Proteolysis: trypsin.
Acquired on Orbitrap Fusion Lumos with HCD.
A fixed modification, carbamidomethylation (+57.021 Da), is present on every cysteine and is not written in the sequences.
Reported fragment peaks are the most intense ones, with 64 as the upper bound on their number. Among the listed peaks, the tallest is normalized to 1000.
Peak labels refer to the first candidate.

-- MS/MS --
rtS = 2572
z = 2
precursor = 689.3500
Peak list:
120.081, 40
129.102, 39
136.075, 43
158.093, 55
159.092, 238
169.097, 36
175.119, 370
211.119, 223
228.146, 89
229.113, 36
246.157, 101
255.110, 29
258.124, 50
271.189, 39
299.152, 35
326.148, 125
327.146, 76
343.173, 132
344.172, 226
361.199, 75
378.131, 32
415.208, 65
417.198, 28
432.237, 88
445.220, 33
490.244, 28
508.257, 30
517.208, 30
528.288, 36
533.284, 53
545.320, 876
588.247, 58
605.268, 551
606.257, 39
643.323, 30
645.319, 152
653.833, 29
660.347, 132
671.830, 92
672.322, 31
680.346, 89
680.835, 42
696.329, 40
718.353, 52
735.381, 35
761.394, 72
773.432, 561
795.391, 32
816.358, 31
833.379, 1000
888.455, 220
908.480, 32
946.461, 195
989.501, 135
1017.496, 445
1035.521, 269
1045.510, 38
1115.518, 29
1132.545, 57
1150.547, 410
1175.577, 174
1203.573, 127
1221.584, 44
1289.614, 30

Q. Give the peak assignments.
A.
ion	m/z
imm F	120.081
y(1)-17	158.093
imm W	159.092
y(1)	175.119
b(2)-17	211.119
b(2)	228.146
int AW	258.124
b(3)-17	326.148
b(3)	343.173
y(2)-17	344.172
y(2)	361.199
int DFD	378.131
y(3)-17	415.208
b(7)^2	417.198
y(3)	432.237
b(4)	490.244
y(4)-17	528.288
y(4)	545.320
b(5)-17	588.247
b(5)	605.268
y(5)-17	643.323
y(10)-17^2	645.319
y(10)^2	653.833
y(5)	660.347
parent-18^2	680.346
parent-17^2	680.835
b(6)	718.353
y(6)	773.432
b(7)-17	816.358
b(7)	833.379
y(7)	888.455
b(8)	946.461
a(9)	989.501
b(9)	1017.496
y(8)	1035.521
y(9)-18	1132.545
y(9)	1150.547
b(10)	1203.573
y(10)-17	1289.614

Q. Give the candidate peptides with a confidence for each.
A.
1) ARDFDLDLAWR (99%)

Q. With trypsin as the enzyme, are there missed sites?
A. 1; cleavage was missed after R2.

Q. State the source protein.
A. Alpha-tocopherol transfer protein (Ttpa, Q8BWP5), residues 58 to 68.